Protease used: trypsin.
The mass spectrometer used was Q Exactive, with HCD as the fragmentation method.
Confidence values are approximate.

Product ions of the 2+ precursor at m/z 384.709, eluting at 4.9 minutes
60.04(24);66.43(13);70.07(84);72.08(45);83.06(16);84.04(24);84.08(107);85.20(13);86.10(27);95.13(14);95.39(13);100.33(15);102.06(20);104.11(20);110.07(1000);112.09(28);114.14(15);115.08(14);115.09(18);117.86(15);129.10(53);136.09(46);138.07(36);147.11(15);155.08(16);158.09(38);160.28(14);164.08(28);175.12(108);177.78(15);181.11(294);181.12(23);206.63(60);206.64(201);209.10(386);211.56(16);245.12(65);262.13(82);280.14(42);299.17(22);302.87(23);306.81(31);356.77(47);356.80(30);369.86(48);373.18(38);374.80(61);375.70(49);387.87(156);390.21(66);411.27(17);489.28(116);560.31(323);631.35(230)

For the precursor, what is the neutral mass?
The expression (m/z − 1.00728) × 2 evaluates to 767.403 Da.

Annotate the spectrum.
60.04 (imm S), 72.08 (imm V), 110.07 (imm H), 112.09 (imm R-NH3), 158.09 (y1-NH3), 175.12 (y1), 181.11 (a2), 209.10 (b2), 245.12 (y2-NH3), 262.13 (b3-H2O), 280.14 (b3), 299.17 (int(AAVG)), 373.18 (y4-NH3), 375.70 (precursor-H2O++), 390.21 (y4), 489.28 (y5), 560.31 (y6), 631.35 (y7)

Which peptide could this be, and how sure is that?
{"HAAVGASR": 0.99}

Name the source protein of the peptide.
Electron transfer flavoprotein subunit alpha, mitochondrial (Etfa, Q99LC5), residues 242 to 249.

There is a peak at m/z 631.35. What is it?
The peak at m/z 631.35 is y7: the last 7 residues (AAVGASR), charge 1+.

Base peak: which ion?
At m/z 110.07: imm H, corresponding to the immonium ion of histidine.

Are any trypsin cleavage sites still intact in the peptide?
The peptide contains none.